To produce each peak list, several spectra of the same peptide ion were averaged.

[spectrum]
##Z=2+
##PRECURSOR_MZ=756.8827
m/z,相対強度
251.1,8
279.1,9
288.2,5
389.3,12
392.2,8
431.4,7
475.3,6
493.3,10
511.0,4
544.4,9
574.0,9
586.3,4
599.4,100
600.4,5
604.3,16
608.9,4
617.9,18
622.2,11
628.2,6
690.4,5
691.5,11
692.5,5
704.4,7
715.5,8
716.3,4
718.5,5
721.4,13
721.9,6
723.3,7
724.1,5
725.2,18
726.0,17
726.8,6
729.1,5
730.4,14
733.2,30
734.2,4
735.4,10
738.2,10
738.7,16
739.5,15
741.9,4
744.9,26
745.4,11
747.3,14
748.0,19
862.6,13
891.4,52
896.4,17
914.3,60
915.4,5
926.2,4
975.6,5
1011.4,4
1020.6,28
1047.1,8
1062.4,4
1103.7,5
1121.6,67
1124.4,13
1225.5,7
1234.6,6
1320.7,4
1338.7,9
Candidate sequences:
1. DYITEEYPITLR, near certain, 99%
Chemical formula: C69H105N15O23
Share of listed intensity explained: 65%
Protein's organism: Schizosaccharomyces pombe
Residues the ladder does not order: D1-Y2, E6-Y7
What each peak is: a2+ 251.1; b2+ 279.1; y2+ 288.2; y3+ 389.3; b3+ 392.2; b4-H2O+ 475.3; b4+ 493.3; y8++ 511.0; y5+ 599.4; y5+ isotope 600.4; b5-H2O+ 604.3; y10++ 617.9; b5+ 622.2; a6+ 723.3; b6-H2O+ 733.2; b6-H2O+ isotope 734.2; y6-NH3+ 745.4; p-H2O++ 748.0; y7+ 891.4; b7-H2O+ 896.4; b7+ 914.3; b7+ isotope 915.4; b8+ 1011.4; y8+ 1020.6; y9-H2O+ 1103.7; y9+ 1121.6; b9+ 1124.4; b10+ 1225.5; y10+ 1234.6; b11-H2O+ 1320.7; b11+ 1338.7

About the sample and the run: This sample is of Schizosaccharomyces pombe origin. Method used for fragmentation: CID. The fragment scans are low resolution (about ±0.5 m/z).